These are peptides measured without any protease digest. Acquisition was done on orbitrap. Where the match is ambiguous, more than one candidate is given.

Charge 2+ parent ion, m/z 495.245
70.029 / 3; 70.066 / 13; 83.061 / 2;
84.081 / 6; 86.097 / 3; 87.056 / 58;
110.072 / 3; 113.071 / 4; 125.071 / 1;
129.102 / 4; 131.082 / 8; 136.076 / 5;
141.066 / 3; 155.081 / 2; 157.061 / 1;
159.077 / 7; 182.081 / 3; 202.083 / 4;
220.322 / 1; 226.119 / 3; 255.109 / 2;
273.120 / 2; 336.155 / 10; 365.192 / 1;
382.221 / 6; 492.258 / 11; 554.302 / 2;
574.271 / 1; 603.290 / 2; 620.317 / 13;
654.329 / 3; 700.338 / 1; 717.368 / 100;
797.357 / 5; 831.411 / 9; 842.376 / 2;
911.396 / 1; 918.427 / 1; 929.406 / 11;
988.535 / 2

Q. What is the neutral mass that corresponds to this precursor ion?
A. 988.475 Da [(m/z − 1.00728) × 2].

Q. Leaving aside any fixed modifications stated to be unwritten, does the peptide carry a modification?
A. No, none.

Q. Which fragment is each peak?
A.
mz,ion
182.081,y1
336.155,y3
492.258,y4
620.317,y5
717.368,y6
831.411,y7
159.077,b2
273.120,b3
654.329,b6
603.290,y5-NH3
700.338,y6-NH3
141.066,b2-H2O
255.109,b3-H2O
131.082,a2
155.081,int PG
202.083,int SN
226.119,int PQ
382.221,int PQR
70.066,immonium P
87.056,immonium N
136.076,immonium Y

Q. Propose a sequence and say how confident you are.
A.
  ASNPQRPGY, 99%

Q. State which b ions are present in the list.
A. b2, b3 and b6.

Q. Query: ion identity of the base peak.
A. For m/z 717.368, the assignment is y6: the last 6 residues (PQRPGY), charge 1+.